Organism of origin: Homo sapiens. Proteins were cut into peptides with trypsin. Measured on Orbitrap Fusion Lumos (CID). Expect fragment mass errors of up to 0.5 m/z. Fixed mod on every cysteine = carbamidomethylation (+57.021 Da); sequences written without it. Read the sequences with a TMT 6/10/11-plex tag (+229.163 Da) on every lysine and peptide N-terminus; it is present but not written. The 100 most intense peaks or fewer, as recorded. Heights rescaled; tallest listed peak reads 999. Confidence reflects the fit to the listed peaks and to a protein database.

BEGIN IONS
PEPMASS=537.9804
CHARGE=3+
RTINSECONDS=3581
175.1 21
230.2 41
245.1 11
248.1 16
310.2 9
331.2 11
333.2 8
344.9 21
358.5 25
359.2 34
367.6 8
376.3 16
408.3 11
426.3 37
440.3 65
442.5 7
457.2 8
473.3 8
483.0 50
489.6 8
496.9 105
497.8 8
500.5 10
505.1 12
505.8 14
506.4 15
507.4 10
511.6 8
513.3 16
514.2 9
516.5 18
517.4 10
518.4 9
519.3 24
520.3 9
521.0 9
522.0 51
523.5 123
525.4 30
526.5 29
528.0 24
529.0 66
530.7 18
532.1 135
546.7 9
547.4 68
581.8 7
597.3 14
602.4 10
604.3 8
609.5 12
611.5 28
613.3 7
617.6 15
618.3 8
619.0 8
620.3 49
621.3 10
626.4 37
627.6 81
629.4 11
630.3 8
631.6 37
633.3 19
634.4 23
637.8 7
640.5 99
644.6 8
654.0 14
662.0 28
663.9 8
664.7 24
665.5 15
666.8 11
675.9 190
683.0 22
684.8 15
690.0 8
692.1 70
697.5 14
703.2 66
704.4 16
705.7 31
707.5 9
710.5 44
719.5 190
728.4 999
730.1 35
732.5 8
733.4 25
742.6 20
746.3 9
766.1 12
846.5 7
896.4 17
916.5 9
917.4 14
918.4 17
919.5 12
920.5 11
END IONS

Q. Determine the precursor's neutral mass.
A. A neutral mass of 1610.919 Da follows from (m/z − 1.00728) × 3.

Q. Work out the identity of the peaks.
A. y1 at 175.1; b1 at 359.2; b4(2+) at 496.9; y4 at 519.3; y4 iso1 at 520.3; p-H2O(3+) at 532.1; b5(2+) at 547.4; y5 at 620.3; y5 iso1 at 621.3; y8(2+) at 627.6; b6(2+) at 640.5; b7(2+) at 675.9; b8(2+) at 719.5; y6 at 733.4

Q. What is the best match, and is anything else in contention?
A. EKYLTWASR (near certain, 99%)

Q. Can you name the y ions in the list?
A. y1, y4, y5, y6 and y8.